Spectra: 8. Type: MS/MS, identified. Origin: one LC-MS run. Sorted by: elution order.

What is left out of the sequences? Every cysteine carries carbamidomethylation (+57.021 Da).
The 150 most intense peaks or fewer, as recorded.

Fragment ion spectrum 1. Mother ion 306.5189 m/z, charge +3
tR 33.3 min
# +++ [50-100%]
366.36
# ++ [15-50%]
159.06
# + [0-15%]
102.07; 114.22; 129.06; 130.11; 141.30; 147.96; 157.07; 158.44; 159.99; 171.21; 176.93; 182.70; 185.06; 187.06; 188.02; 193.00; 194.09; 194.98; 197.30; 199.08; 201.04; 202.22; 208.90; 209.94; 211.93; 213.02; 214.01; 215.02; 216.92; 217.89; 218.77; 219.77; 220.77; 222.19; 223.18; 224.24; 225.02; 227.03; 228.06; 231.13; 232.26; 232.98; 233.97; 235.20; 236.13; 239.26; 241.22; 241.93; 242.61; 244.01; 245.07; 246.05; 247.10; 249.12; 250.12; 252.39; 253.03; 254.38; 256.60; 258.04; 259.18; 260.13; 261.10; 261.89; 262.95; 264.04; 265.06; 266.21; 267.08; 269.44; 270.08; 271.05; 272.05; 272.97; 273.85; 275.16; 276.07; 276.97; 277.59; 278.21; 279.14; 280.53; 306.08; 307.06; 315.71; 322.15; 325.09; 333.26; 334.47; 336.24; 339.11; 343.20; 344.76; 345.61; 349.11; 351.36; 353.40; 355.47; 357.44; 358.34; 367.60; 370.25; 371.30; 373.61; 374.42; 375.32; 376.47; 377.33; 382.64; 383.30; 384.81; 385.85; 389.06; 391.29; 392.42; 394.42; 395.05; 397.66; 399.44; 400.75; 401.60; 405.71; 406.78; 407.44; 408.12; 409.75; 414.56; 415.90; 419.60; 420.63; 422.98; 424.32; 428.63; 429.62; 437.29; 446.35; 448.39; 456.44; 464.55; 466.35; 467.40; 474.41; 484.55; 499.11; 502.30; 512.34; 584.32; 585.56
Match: SVTRVVKE
Confidence: highly likely, 90%
Peaks accounted for:
147.96  y1
159.06  a2
187.06  b2
366.36  y6^2
406.78  y7-H2O^2
415.90  y7^2

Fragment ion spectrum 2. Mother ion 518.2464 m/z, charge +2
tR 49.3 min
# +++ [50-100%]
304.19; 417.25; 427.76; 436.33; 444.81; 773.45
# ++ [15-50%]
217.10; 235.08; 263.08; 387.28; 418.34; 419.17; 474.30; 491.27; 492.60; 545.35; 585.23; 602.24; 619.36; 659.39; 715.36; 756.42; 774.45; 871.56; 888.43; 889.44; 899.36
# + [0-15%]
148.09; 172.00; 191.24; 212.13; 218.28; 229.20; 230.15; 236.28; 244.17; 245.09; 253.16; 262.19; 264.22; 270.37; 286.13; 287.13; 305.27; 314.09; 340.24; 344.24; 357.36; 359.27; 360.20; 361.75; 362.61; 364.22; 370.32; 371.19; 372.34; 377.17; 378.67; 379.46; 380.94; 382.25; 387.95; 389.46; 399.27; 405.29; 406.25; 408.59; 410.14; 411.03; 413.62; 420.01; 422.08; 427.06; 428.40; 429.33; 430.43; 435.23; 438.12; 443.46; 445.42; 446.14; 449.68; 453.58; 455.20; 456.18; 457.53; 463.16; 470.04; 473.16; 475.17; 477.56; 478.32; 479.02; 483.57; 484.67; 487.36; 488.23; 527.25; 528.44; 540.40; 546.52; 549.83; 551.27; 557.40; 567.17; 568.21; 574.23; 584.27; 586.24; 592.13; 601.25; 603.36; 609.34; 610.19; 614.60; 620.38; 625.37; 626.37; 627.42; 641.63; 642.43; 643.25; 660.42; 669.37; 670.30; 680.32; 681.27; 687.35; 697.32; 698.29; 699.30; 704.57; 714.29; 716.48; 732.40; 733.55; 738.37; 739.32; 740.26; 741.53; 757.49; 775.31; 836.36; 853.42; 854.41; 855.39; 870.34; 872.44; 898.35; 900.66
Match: FDNNQLRE
Confidence: almost certain, 99%
Peaks accounted for:
148.09  y1
235.08  a2
263.08  b2
304.19  y2
377.17  b3
387.28  y6^2
399.27  y3-H2O
417.25  y3
418.34  y3 iso1
444.81  y7^2 or b7^2
491.27  b4
545.35  y4
546.52  y4 iso1
601.25  b5-H2O
602.24  b5-NH3
603.36  b5-NH3 iso1
619.36  b5
620.38  b5 iso1
659.39  y5
660.42  y5 iso1
715.36  b6-NH3
716.48  b6-NH3 iso1
732.40  b6
733.55  b6 iso1
756.42  y6-NH3
757.49  y6-NH3 iso1
773.45  y6
774.45  y6 iso1
888.43  y7
889.44  y7 iso1

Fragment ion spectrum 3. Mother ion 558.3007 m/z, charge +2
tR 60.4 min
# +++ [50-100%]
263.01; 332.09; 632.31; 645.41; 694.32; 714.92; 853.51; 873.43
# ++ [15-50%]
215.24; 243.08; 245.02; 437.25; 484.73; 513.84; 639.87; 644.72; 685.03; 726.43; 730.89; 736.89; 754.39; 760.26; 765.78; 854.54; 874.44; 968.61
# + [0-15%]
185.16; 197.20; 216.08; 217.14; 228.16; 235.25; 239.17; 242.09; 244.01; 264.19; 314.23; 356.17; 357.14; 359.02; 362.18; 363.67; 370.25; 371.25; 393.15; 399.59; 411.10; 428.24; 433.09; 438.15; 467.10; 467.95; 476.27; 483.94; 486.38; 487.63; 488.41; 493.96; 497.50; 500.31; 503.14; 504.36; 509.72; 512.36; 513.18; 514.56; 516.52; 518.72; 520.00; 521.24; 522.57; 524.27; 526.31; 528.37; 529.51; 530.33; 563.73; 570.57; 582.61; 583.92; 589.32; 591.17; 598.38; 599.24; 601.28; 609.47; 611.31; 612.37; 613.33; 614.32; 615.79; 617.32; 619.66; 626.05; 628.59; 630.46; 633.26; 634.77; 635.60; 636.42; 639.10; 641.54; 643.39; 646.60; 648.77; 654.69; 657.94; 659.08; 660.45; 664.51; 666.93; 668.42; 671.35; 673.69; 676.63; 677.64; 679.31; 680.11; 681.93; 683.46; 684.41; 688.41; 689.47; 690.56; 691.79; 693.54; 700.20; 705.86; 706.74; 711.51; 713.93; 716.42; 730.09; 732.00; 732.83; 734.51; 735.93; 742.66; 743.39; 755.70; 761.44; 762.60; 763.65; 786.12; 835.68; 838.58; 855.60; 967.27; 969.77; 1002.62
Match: LEIQKAAVDE
Confidence: almost certain, 99%
Peaks accounted for:
243.08  b2
245.02  y2-H2O
263.01  y2
356.17  b3
362.18  y3
433.09  y4
437.25  y8^2
484.73  b9^2
632.31  y6
633.26  y6 iso1
683.46  b6
684.41  b6 iso1
726.43  a7
754.39  b7
760.26  y7
761.44  y7 iso1
853.51  b8
854.54  b8 iso1
873.43  y8
874.44  y8 iso1
968.61  b9
969.77  b9 iso1

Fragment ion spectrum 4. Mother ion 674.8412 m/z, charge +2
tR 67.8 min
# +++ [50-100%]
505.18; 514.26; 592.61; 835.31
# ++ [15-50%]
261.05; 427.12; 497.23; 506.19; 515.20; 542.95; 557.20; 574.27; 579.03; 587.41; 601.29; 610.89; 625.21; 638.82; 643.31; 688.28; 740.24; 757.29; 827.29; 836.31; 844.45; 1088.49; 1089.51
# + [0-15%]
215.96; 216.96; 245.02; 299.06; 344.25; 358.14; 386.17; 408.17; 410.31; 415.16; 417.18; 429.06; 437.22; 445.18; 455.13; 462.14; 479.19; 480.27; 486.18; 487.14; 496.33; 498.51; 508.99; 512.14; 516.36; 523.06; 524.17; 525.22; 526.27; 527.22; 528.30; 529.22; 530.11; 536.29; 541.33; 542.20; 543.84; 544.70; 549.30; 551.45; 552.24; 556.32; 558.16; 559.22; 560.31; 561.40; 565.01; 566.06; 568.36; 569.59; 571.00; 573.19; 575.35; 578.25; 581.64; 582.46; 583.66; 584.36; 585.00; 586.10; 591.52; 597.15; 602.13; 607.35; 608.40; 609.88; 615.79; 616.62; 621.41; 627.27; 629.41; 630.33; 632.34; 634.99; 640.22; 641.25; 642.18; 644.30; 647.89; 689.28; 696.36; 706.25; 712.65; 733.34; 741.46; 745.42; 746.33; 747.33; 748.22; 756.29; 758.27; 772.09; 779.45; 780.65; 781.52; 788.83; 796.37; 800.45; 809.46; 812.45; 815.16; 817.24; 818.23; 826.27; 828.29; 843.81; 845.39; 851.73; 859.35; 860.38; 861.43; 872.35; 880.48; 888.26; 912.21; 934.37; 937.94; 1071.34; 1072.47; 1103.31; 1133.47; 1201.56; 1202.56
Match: SKQAVENSPFLE
Confidence: almost certain, 99%
Peaks accounted for:
261.05  y2
344.25  b3
408.17  y3
415.16  b4
486.18  a5
496.33  b5-H2O
497.23  b5-NH3
505.18  y4
506.19  y4 iso1
514.26  b5
515.20  b5 iso1
574.27  y5-H2O
625.21  b6-H2O
643.31  b6
644.30  b6 iso1
688.28  y6-H2O
706.25  y6
757.29  b7
758.27  b7 iso1
826.27  b8-H2O
835.31  y7
836.31  y7 iso1
844.45  b8
845.39  b8 iso1
934.37  y8
1088.49  b10
1089.51  b10 iso1
1133.47  y10
1201.56  b11
1202.56  b11 iso1

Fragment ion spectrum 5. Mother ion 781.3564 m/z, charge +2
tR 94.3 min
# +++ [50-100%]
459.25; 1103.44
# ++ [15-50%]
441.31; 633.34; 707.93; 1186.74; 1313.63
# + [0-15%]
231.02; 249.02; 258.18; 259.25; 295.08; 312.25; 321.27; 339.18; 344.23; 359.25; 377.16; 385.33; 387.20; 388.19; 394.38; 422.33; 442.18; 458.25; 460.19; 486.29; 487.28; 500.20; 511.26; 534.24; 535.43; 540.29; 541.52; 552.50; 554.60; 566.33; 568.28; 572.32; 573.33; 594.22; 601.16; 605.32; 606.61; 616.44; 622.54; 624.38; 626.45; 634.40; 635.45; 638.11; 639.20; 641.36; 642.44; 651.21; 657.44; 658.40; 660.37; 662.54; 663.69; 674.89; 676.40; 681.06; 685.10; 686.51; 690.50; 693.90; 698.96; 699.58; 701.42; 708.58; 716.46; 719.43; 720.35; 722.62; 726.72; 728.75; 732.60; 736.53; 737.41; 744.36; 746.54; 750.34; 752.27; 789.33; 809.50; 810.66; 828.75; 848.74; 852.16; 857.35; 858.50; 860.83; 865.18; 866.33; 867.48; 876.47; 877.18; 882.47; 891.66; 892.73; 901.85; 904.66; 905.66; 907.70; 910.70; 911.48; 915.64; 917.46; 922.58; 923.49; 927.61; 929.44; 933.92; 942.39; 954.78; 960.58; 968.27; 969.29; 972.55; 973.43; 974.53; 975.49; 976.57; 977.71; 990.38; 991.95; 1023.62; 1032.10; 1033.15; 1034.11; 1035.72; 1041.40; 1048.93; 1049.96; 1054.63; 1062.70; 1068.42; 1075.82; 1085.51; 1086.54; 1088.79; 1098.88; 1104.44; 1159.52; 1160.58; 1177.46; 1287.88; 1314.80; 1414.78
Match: AALEDCESNLPLTE
Confidence: almost certain, 99%
Peaks accounted for:
249.02  y2
441.31  y4-H2O
459.25  y4
460.19  y4 iso1
500.20  b5
572.32  y5
573.33  y5 iso1
686.51  y6
789.33  b7
973.43  b9-NH3
974.53  b9-NH3 iso1
990.38  b9
1085.51  b10-H2O
1086.54  b10-NH3
1103.44  b10
1104.44  b10 iso1
1159.52  y10-H2O
1160.58  y10-H2O iso1
1177.46  y10
1313.63  b12
1314.80  b12 iso1

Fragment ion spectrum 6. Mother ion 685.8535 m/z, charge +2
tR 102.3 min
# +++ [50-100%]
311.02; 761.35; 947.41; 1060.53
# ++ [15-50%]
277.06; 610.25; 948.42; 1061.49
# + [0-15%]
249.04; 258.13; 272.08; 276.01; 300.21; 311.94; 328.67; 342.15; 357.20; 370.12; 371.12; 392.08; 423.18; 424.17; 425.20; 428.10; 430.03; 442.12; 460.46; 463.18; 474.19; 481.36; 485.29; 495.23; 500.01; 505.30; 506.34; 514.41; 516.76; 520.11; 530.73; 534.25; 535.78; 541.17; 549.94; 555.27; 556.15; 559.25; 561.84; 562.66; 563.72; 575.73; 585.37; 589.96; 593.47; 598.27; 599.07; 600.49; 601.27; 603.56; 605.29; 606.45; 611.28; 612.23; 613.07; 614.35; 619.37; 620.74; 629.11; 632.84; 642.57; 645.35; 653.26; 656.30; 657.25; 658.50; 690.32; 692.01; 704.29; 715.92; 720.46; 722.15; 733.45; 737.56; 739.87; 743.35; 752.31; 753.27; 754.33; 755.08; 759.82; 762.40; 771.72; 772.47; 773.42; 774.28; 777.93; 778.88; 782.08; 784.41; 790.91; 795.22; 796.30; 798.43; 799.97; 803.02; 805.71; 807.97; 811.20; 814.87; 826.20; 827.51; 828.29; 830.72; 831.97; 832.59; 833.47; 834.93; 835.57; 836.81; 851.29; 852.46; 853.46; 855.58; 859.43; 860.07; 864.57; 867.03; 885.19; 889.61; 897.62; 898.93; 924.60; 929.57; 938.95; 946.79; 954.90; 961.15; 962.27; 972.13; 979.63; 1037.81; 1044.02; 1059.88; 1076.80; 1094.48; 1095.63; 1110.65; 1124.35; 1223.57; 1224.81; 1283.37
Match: YLDKVAAWIYE
Confidence: almost certain, 99%
Peaks accounted for:
249.04  a2
277.06  b2
311.02  y2
392.08  b3
424.17  y3
425.20  y3 iso1
530.73  b9^2
601.27  b5-H2O
610.25  y4
611.28  y4 iso1
619.37  b5
690.32  b6
752.31  y6
753.27  y6 iso1
761.35  b7
762.40  b7 iso1
851.29  y7
852.46  y7 iso1
947.41  b8
948.42  b8 iso1
1060.53  b9
1061.49  b9 iso1
1094.48  y9
1095.63  y9 iso1
1223.57  b10

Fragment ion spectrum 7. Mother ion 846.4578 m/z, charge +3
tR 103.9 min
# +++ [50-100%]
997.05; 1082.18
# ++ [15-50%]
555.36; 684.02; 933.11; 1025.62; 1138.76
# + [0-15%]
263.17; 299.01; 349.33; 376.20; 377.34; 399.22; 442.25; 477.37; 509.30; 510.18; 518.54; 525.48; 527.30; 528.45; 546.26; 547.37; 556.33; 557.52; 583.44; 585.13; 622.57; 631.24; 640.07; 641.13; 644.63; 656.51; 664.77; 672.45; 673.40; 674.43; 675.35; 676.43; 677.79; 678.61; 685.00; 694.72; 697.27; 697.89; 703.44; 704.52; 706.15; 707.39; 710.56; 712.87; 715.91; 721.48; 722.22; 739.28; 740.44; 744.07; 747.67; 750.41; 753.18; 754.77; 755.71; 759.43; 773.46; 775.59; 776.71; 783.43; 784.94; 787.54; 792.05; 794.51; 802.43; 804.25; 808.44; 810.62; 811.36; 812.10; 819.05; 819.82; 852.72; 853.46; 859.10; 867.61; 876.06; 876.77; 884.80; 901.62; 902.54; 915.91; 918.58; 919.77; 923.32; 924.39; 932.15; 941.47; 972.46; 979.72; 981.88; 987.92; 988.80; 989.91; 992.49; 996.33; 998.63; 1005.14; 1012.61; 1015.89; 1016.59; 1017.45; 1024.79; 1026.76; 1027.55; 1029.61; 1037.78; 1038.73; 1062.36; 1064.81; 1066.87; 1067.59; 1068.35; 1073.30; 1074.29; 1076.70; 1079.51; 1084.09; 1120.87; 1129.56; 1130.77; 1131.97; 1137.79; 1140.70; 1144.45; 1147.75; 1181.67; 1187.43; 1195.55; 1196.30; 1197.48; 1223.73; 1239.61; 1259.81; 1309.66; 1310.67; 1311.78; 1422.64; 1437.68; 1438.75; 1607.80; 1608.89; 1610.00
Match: ARTLIPSLANKIDDQNLQGILDE
Confidence: almost certain, 99%
Peaks accounted for:
263.17  y2
376.20  y3
377.34  y3 iso1
442.25  b4
546.26  y5
547.37  y5 iso1
555.36  b5
556.33  b5 iso1
640.07  b12^2
674.43  y6
675.35  y6 iso1
684.02  b19^3
697.89  b13^2
787.54  y7
819.05  b15^2
876.06  b16^2
924.39  b17-NH3^2

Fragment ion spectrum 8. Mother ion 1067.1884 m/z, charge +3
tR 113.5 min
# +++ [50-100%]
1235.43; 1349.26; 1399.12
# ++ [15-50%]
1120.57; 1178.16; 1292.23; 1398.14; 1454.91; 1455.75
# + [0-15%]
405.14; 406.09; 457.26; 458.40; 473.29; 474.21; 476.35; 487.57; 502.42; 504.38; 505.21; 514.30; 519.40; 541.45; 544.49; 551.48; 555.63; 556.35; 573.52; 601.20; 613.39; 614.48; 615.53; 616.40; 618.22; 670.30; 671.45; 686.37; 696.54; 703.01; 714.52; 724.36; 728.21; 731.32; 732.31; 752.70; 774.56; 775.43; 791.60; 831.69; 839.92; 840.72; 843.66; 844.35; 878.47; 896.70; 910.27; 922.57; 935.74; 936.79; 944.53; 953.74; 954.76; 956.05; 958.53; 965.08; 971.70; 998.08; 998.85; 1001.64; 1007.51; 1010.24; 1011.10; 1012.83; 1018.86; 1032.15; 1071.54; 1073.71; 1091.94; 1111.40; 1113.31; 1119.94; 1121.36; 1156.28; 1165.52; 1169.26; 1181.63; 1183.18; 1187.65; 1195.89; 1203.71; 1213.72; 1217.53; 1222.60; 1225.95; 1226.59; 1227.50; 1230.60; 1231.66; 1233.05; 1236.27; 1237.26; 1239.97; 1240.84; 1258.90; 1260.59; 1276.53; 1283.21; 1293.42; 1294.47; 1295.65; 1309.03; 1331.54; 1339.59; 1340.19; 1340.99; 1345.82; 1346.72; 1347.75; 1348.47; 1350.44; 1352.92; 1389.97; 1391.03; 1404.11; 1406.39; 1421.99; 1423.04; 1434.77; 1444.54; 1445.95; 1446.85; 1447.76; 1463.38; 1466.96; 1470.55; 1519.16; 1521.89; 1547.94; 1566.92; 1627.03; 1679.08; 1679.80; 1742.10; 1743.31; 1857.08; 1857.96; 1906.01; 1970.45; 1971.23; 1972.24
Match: YQLVNIDDGYLNLMTTDGTTKDDVRLPE
Confidence: almost certain, 99%
Peaks accounted for:
405.14  b3
514.30  y4
601.20  b5-NH3
613.39  y5
614.48  y5 iso1
618.22  b5
714.52  b6-NH3
731.32  b6
843.66  y7
896.70  y16^2
953.74  y17^2
1010.24  y18^2
1119.94  y20^2
1230.60  y11
1231.66  y11 iso1
1235.43  y22^2
1276.53  b11-H2O
1348.47  y24^2
1398.14  y25^2
1446.85  y13
1447.76  y13 iso1
1454.91  y26^2

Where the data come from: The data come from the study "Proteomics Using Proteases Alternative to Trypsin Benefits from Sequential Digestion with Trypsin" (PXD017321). Origin (species): Schizosaccharomyces pombe OY26. Cells lysed in RIPA with protease inhibitors, short in-gel run on 4-12% Bis-Tris gel, reduction/alkylation, in-gel digestion (AspN or GluC, 16 h), C18 StageTip desalting; nanoLC C18 110 min gradient, Orbitrap Elite, top-20 CID in ion trap. The sample: strain: oy26; material: whole cell lysate; extract: in-gel digest with GluC. The peptides result from digestion with Glu-C. Run on LTQ Orbitrap Elite, fragmented with CID. The fragment scans are low resolution (about ±0.5 m/z).